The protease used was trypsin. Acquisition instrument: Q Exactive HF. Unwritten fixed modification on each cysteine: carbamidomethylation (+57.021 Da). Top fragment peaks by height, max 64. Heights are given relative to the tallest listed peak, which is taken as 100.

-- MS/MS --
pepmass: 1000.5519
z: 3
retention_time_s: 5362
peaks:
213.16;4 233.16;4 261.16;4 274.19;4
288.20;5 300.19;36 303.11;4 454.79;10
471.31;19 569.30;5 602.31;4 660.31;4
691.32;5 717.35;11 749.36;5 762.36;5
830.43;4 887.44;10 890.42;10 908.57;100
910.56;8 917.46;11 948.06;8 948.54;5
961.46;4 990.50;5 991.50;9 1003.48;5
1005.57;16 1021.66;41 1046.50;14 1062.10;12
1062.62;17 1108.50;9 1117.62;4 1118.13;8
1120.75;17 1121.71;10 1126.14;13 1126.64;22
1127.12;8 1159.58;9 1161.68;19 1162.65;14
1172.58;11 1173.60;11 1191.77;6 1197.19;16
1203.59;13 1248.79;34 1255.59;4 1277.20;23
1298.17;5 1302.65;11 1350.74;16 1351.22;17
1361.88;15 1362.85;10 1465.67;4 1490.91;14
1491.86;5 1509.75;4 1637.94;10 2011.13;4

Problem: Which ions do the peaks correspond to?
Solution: {"y4": 471.31, "y8": 908.57, "y8^2": 454.79, "y9 +L": 1021.66, "y11 +AV": 1191.77, "y12 +G": 1248.79, "y13 +L": 1361.88, "y14 +E": 1490.91, "y15 +F": 1637.94, "y18^2 +SGL": 948.06, "y19^2 +D": 1005.57, "y20^2 +I": 1062.10, "y21^2 +Q": 1126.14, "y22^2 +A": 1161.68, "y23^2 +A": 1197.19, "y24^2 +C": 1277.20, "y25^2 +F": 1350.74, "b3 +SVL": 300.19, "b7": 749.36, "b9 +QI": 990.50, "b14": 1509.75, "y21-17^2": 1117.62, "b6-18": 660.31, "internal VL": 213.16, "internal LF-28": 233.16, "internal LF": 261.16, "internal CAA": 303.11, "y21^2 isotope": 1126.64}

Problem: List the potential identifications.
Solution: SVLFCAAQIDSGLFELGAVLPINLPAKR
Certainty: 99%

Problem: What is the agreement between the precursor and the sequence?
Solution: Error +0.8 ppm vs. calculated m/z 1000.5511.